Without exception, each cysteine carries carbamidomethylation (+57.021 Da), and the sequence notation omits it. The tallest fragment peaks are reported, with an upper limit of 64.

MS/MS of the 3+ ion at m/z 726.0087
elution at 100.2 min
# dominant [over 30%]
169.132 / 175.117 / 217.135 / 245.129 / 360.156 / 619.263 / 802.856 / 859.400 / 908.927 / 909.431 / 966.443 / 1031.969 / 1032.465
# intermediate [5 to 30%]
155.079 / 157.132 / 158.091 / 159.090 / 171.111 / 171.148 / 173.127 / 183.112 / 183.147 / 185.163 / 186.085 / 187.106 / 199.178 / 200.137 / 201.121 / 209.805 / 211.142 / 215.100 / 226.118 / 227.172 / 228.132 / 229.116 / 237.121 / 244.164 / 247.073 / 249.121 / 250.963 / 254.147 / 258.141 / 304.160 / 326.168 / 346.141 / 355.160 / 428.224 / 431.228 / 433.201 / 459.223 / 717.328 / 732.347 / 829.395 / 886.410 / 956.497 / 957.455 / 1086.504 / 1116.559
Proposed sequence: IMDVLGNPIDEAGPIGEEER and a sodium ion in place of a proton (+21.982 Da), position not fixed by the fragments
Confidence: 0.90
Measured neutral mass: 2175.004 Da
Peaks accounted for:
* 175.117 = y1
* 304.160 = y2
* 433.201 = y3
* 619.263 = y5
* 732.347 = y6
* 829.395 = y7
* 886.410 = y8
* 957.455 = y9
* 1086.504 = y10
* 717.328 = y13^2+
* 802.856 = y15^2+
* 859.400 = y16^2+
* 908.927 = y17^2+
* 966.443 = y18^2+
* 1031.969 = y19^2+
* 245.129 = b2
* 360.156 = b3
* 459.223 = b4
* 158.091 = y1-NH3
* 217.135 = a2
* 431.228 = a4
* 155.079 = internal GP
* 171.111 = internal LG
* 183.147 = internal PI-CO
* 187.106 = internal DV-CO
* 211.142 = internal PI
* 215.100 = internal DV
* 226.118 = internal AGP
* 247.073 = internal MD
* 346.141 = internal MDV
* 355.160 = internal EAGP
* 909.431 = y17^2+ isotope
* 1032.465 = y19^2+ isotope

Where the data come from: Protein cleavage by trypsin. Instrument of acquisition: Q Exactive.